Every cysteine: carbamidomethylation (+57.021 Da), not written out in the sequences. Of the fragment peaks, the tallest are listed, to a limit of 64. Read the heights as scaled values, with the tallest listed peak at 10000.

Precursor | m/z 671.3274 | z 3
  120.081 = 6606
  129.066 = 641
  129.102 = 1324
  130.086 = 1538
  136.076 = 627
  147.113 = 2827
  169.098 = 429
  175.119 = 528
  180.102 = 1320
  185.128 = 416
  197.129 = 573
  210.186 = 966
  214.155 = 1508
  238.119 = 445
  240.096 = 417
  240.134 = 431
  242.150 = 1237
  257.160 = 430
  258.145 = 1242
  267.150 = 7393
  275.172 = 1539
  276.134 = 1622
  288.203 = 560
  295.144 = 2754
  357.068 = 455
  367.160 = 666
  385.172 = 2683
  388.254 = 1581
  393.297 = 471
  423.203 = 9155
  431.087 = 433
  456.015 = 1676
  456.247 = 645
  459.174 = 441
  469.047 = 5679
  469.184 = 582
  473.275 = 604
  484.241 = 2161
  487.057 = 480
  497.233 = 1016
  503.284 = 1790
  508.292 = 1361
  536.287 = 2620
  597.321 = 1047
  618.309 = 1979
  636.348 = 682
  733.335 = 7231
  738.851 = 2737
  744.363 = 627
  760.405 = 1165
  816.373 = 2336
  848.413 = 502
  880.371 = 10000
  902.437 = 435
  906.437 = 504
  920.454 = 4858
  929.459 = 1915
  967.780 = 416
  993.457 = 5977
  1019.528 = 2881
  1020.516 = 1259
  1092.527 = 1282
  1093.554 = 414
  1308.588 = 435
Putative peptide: FFQIPASEVLM(+15.99)DDDLQK [0.99]
Modifications: oxidation on M11 | Formula: C90H138N20O30S | Species: Homo sapiens | Residues the ladder does not order: P5-A6, S7-E8
Assigned peaks: 147.113 [y(1)]; 275.172 [y(2)]; 388.254 [y(3)]; 503.284 [y(4)]; 618.309 [y(5)]; 733.335 [y(6)]; 880.371 [y(7)]; 993.457 [y(8)]; 497.233 [y(8)²⁺]; 1092.527 [y(9)]; 1308.588 [y(11)]; 738.851 [y(13)²⁺]; 295.144 [b(2)]; 423.203 [b(3)]; 536.287 [b(4)]; 920.454 [b(8)]; 1019.528 [b(9)]; 129.102 [y(1)-H2O]; 130.086 [y(1)-NH3]; 257.160 [y(2)-H2O]; 258.145 [y(2)-NH3]; 816.373 [y(7)-CH4SO]; 929.459 [y(8)-CH4SO]; 902.437 [b(8)-H2O]; 267.150 [a(2)]; 508.292 [a(4)]; 169.098 [internal PA]; 214.155 [internal QI-CO]; 242.150 [internal QI]; 276.134 [internal FQ]; 385.172 [internal PASE]; 459.174 [internal DDDL]; 484.241 [internal PASEV]; 597.321 [internal PASEVL]; 120.081 [Imm-F]

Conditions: The sample is from Homo sapiens. The protease used was trypsin. Fragmentation used: HCD.